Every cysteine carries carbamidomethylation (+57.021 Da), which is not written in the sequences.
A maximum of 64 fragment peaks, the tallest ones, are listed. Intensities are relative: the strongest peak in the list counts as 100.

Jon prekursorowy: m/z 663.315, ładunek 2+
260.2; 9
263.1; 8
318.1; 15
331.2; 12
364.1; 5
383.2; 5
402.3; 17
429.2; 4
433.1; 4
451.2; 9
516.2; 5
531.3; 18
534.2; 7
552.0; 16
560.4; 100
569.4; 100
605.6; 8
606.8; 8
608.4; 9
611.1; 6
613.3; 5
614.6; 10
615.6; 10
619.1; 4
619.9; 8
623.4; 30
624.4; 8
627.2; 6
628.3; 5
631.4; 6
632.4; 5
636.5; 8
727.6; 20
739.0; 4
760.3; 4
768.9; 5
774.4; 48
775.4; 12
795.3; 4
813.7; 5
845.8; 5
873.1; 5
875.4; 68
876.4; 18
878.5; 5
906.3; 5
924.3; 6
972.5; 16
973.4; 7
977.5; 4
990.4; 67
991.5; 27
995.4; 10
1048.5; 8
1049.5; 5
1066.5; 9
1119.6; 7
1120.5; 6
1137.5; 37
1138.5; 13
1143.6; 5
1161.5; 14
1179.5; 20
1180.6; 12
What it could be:
#1 STFDTDQEAAIK 99%
Modifications: none | Monoisotopic mass: 1324.6147 Da | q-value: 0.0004 | Protein: Surface lipoprotein (p65, Q5ZZN0) | Protein positions: 406-417 | Taxon: Mesomycoplasma hyopneumoniae | Observed mass: 1324.615 Da
Assignments: 260.2 [y2], 318.1 [b3-H2O], 331.2 [y3], 402.3 [y4], 433.1 [b4-H2O], 451.2 [b4], 531.3 [y5], 534.2 [b5-H2O], 560.4 [y10-H2O 2+], 569.4 [y10 2+], 619.9 [y11 2+], 774.4 [y7], 775.4 [y7 isotope], 795.3 [b7], 875.4 [y8], 876.4 [y8 isotope], 906.3 [b8-H2O], 924.3 [b8], 972.5 [y9-H2O], 977.5 [b9-H2O], 990.4 [y9], 991.5 [y9 isotope], 995.4 [b9], 1048.5 [b10-H2O], 1066.5 [b10], 1119.6 [y10-H2O], 1137.5 [y10], 1138.5 [y10 isotope], 1161.5 [b11-H2O], 1179.5 [b11], 1180.6 [b11 isotope]

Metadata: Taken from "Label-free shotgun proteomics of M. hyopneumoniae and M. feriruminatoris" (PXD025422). Species listed for the study: Mesomycoplasma hyopneumoniae 232 and Mycoplasma feriruminatoris. Recorded for this sample: strain: 232; material: cells; medium: Hayflick medium without glucose with 0.5% sodium pyruvate; time: 48 h growth. The protein sample was treated with trypsin for digestion. Instrument: LTQ Orbitrap Velos, CID. Fragment tolerance: 0.5 m/z.